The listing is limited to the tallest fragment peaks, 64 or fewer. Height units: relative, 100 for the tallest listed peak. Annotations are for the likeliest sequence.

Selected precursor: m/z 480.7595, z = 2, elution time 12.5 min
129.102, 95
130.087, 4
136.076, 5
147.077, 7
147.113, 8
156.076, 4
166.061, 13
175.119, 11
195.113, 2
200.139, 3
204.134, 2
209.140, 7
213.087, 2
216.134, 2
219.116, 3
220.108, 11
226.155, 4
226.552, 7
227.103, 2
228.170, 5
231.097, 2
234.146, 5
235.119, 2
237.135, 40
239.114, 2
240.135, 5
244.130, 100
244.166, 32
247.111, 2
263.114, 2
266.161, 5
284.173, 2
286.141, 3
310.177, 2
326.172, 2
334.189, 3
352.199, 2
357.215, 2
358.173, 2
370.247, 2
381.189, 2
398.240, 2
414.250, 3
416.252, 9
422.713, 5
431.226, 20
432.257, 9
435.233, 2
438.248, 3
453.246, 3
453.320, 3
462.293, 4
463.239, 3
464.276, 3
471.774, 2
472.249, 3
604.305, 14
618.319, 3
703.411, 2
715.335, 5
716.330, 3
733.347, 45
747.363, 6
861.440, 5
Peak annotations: 175.12: y1 +R, 432.26: y3 +KE, 604.31: y5 +GD, 733.35: y6 +E, 861.44: y7 +K, 431.23: y7++, 228.17: b2 +VK, 357.22: b3 +E, 414.25: y3-H2O, 715.34: y6-H2O, 716.33: y6-NH3, 358.17: y6-H2O++, 422.71: y7-NH3++, 472.25: prec-NH3++
Peptide call: VKEGDKER (99%)
Matched intensity: 23% | Bonds covered: 5 of 7

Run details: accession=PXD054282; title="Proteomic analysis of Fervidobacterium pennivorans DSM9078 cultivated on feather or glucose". Species: Fervidobacterium pennivorans DSM 9078. Proteins were extracted by bead-beating, briefly run into SDS-PAGE as a single band, alkylated and digested with trypsin. Peptides were analysed on an Orbitrap Exploris 480 in data-dependent mode and quantified by spectral counting. Conditions of this sample: strain: DSM 9078; genome: CP003260. Protease for the digest: trypsin. Mass spectrometer: Orbitrap Exploris 480.